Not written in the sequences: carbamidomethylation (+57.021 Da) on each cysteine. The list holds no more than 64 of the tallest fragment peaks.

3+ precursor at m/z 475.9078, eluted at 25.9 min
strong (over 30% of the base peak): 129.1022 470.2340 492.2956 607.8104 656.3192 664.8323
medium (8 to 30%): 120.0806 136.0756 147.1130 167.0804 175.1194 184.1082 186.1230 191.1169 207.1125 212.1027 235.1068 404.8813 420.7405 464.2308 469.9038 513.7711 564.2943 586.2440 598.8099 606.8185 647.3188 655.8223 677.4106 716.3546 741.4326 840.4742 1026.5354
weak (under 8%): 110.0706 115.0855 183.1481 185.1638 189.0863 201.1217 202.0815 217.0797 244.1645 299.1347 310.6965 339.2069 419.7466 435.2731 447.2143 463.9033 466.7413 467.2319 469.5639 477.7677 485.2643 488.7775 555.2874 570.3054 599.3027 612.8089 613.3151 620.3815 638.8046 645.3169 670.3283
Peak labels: 175.1194 is y1 | 435.2731 is y3 | 492.2956 is y4 | 620.3815 is y5 | 310.6965 is y5++ | 677.4106 is y6 | 339.2069 is y6++ | 840.4742 is y7 | 420.7405 is y7++ | 485.2643 is y8++ | 1026.5354 is y9 | 513.7711 is y9++ | 564.2943 is y10++ | 607.8104 is y11++ | 664.8323 is y12++ | 212.1027 is b2 | 299.1347 is b3 | 586.2440 is b6 | 555.2874 is y10-H2O++ | 598.8099 is y11-H2O++ | 599.3027 is y11-NH3++ | 655.8223 is y12-H2O++ | 656.3192 is y12-NH3++ | 184.1082 is a2 | 469.9038 is p-H2O+++ | 470.2340 is p-NH3+++ | 186.1230 is internal GK | 189.0863 is internal ST | 202.0815 is internal NS | 120.0806 is imm(F) | 136.0756 is imm(Y)
Best candidate: PNSTGEYGKGFIR
Estimated confidence: 0.99
Mass error: -2.3 ppm; Stretches of unproven order: F11-I12

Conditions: Sample details: run type: standard. The data were collected using HCD fragmentation. The peptides are synthetic standards.